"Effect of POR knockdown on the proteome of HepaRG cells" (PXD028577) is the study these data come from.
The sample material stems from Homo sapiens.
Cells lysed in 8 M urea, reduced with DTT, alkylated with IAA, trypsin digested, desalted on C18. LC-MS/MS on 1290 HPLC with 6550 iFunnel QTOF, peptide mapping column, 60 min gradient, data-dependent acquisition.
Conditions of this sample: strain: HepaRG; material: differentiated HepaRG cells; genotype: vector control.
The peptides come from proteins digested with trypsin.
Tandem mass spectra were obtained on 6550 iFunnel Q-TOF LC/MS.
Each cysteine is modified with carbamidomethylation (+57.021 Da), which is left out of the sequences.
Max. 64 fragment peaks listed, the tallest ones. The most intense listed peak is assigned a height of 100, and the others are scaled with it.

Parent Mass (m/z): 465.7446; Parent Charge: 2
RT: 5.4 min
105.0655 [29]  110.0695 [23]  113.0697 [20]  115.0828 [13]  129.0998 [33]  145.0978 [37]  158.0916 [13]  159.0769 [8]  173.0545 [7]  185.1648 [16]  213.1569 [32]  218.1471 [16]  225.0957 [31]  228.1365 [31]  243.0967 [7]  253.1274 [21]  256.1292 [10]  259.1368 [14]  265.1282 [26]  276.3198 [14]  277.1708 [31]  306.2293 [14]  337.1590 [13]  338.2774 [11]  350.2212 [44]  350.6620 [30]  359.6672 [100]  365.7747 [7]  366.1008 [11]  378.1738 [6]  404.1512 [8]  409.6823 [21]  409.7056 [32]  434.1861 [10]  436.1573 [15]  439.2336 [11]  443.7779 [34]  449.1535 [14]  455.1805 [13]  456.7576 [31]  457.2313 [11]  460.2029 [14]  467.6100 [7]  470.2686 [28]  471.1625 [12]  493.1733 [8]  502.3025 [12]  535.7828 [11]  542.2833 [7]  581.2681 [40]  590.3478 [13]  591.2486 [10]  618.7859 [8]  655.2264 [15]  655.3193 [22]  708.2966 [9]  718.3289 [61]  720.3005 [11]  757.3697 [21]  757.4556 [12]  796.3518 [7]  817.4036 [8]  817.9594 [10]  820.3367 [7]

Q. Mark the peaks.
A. {"581.27": "y5", "718.33": "y6 +H", "359.67": "y6 2+", "817.40": "y7 +V", "213.16": "b2 +IV", "350.22": "b3 +H", "655.32": "b6 +SSM", "158.09": "y1-NH3", "259.14": "y2-NH3", "350.66": "y6-H2O 2+", "185.16": "a2", "457.23": "precursor-NH3 2+", "110.07": "imm(H)"}

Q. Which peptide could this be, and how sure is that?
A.
  IVHSSMTR, almost certain